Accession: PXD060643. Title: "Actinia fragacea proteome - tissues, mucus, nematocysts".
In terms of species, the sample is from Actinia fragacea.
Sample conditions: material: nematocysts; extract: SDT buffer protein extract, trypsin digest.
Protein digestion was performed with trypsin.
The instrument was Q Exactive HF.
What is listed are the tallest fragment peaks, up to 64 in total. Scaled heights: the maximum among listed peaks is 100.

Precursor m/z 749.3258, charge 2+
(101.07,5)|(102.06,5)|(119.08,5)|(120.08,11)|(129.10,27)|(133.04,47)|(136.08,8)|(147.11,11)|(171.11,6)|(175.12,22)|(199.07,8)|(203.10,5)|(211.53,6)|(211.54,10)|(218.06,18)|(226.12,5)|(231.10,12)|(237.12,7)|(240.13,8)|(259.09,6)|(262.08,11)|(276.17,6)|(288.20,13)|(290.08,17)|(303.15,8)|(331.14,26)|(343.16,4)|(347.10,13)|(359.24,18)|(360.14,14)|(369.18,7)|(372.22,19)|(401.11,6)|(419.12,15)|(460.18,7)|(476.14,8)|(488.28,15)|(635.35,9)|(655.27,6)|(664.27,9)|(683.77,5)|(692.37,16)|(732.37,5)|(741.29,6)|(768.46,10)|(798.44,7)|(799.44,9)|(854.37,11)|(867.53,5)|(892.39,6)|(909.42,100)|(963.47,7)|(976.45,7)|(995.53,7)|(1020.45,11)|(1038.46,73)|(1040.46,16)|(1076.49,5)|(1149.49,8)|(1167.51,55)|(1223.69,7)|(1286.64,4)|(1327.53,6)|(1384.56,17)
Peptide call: LGC[+57.0215]EEC[+57.0215]GGFEALR
Chance of being right: 99%
Formula: C61H96N18O22S2; Mass error: -1.2 ppm; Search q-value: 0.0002; Source protein: 3-phosphoinositide-dependent protein kinase 1 (LOC116298865, A0A6P8I406); Residues: 273-285; Neutral mass: 1496.637 Da; Order not shown by the fragments: C6-G7
Identified fragments:
(101.07,5) ?|(102.06,5) E immonium|(119.08,5) ?|(120.08,11) F immonium|(129.10,27) ?|(133.04,47) C(cam) immonium|(136.08,8) ?|(147.11,11) ?|(171.11,6) b(2)|(175.12,22) y(1)|(199.07,8) ?|(203.10,5) ?|(211.53,6) ?|(211.54,10) ?|(218.06,18) GC[+57.0215] internal|(226.12,5) ?|(231.10,12) EE-CO internal|(237.12,7) ?|(240.13,8) ?|(259.09,6) EE internal|(262.08,11) C[+57.0215]E-CO internal|(276.17,6) ?|(288.20,13) y(2)|(290.08,17) C[+57.0215]E internal|(303.15,8) a(3)|(331.14,26) b(3)|(343.16,4) ?|(347.10,13) GC[+57.0215]E internal|(359.24,18) y(3)|(360.14,14) ?|(369.18,7) ?|(372.22,19) ?|(401.11,6) C[+57.0215]EE-H2O internal|(419.12,15) C[+57.0215]EE internal|(460.18,7) b(4)|(476.14,8) GC[+57.0215]EE internal|(488.28,15) y(4)|(635.35,9) y(5)|(655.27,6) y(11)-H2O²⁺|(664.27,9) y(11)²⁺|(683.77,5) y(12)-H2O²⁺|(692.37,16) y(6)|(732.37,5) y(7)-NH3|(741.29,6) ?|(768.46,10) ?|(798.44,7) ?|(799.44,9) ?|(854.37,11) ?|(867.53,5) ?|(892.39,6) y(8)-NH3|(909.42,100) y(8)|(963.47,7) ?|(976.45,7) ?|(995.53,7) ?|(1020.45,11) y(9)-H2O|(1038.46,73) y(9)|(1040.46,16) ?|(1076.49,5) ?|(1149.49,8) y(10)-H2O|(1167.51,55) y(10)|(1223.69,7) ?|(1286.64,4) ?|(1327.53,6) y(11)|(1384.56,17) y(12)